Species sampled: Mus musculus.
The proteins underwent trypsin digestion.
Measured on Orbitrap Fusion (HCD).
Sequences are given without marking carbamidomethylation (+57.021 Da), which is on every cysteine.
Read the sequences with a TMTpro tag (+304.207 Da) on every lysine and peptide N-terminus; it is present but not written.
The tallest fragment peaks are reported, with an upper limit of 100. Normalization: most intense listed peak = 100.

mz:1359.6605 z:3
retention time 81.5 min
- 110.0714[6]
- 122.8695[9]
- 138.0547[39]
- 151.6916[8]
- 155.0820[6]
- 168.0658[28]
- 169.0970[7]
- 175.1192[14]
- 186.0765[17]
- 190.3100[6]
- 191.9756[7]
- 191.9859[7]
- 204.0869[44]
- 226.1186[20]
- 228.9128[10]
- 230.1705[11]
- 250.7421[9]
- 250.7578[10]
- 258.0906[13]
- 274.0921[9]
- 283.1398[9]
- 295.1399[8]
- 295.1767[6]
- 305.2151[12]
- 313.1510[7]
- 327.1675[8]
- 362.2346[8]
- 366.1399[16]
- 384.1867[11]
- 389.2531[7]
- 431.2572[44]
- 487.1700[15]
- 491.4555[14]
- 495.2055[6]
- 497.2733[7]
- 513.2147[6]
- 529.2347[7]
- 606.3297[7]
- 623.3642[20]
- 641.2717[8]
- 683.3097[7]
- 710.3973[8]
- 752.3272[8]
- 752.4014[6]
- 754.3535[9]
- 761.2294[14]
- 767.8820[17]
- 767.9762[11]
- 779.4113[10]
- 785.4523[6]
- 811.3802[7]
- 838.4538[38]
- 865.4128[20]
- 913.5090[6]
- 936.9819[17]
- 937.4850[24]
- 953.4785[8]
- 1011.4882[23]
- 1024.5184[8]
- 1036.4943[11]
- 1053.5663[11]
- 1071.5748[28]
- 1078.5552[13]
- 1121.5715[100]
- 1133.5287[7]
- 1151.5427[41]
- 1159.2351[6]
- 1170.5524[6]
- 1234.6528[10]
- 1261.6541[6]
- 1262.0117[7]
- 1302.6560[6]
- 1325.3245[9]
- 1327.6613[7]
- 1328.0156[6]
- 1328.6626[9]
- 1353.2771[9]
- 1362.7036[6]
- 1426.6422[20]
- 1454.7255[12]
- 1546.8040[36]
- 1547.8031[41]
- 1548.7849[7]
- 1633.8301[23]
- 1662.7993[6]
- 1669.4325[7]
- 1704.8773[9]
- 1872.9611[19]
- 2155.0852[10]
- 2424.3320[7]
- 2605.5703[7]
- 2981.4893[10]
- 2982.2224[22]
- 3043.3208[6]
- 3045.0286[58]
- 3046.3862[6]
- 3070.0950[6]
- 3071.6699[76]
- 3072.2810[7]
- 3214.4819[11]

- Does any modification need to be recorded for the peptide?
  Affirmative: phosphorylation on S2.

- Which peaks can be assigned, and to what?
  immonium H	110.0714
internal PG	155.0820
internal PA	169.0970
y1	175.1192
internal PQ	226.1186
internal PC	258.0906
internal GPQ	283.1398
internal PSQ-H2O	295.1399
intact tag	305.2151
internal PSQ	313.1510
internal PAAS	327.1675
b1	362.2346
internal QGTP	384.1867
y3	389.2531
b2-H3PO4	431.2572
internal PGTQL	497.2733
internal PCPGT	513.2147
b2	529.2347
y5-NH3	606.3297
y5	623.3642
internal PCPGTQ	641.2717
b4	683.3097
y6	710.3973
b5-H2O	752.3272
b6-H3PO4	785.4523
y7	838.4538
b6-H2O	865.4128
b7-H3PO4	913.5090
y18(2+)	936.9819
y18(2+) 13C	937.4850
y8	953.4785
b7	1011.4882
y9	1024.5184
b9-H3PO4	1071.5748
y10	1121.5715
b9-H2O	1151.5427
y11	1234.6528
b11-H3PO4	1328.6626
y12	1362.7036
b11	1426.6422
y28(2+)	1454.7255
y14	1546.8040
y14 13C	1547.8031
y15	1633.8301
y16	1704.8773
y18	1872.9611
y21	2155.0852

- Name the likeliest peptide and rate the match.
  1. GS[Phospho]PGSIQGTPCPGTQLGPQPAASPSQLPADQSPHTLR | 99%

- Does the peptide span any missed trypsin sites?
  Zero missed sites.

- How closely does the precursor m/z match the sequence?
  The theoretical m/z is 1359.6655, which gives an error of -3.7 ppm.

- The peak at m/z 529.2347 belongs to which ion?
  The ion b2 accounts for m/z 529.2347: the first 2 residues (GS), charge 1+.

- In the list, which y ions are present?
  y1, y3, y5, y6, y7, y8, y9, y10, y11, y12, y14, y15, y16, y18, y21 and y28.